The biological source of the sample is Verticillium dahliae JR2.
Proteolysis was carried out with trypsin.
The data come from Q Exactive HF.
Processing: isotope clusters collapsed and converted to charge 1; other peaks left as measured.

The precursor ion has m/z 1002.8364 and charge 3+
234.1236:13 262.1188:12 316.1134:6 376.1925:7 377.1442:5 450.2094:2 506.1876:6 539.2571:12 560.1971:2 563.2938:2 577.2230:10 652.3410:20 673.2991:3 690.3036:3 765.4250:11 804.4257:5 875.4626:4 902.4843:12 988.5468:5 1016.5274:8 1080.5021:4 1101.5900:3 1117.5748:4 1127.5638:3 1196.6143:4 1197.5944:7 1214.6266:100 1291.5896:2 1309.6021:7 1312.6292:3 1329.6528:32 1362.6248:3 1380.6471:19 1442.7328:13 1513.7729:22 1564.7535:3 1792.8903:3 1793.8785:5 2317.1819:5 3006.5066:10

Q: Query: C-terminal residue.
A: Arginine, R.

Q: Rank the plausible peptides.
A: NFDEAIDKFTQAIAIDPTNHILYSNR [99%]

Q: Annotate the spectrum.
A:
y3 376.19
y4 539.26
y5 652.34
y6 765.43
y7 902.48
y8 1016.53
y9 1117.57
y10 1214.63
y11 1329.65
y12 1442.73
y13 1513.77
y19 2+ 1101.59
y20 2317.18
b2 262.12
b3 377.14
b4 506.19
b5 577.22
b6 690.30
b9 1080.50
b11 1309.60
b12 1380.65
b14 1564.75
b16 1792.89
y10-H2O 1196.61
y10-NH3 1197.59
y11-NH3 1312.63
b5-NH3 560.20
b11-H2O 1291.59
b12-H2O 1362.62
a2 234.12
precursor 3006.51
DEA internal 316.11
PTNH internal 450.21
PTNHI internal 563.29
b16 M+1 1793.88

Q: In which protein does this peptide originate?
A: STI1 domain-containing protein (BJF96_g9530, A0A2J8DBF0), residues 19 to 44.

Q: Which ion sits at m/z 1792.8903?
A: The m/z 1792.8903 peak is b16, meaning the first 16 residues (NFDEAIDKFTQAIAID), charge 1+.

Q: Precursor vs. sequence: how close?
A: Calculated m/z: 1002.8367; error: -0.3 ppm.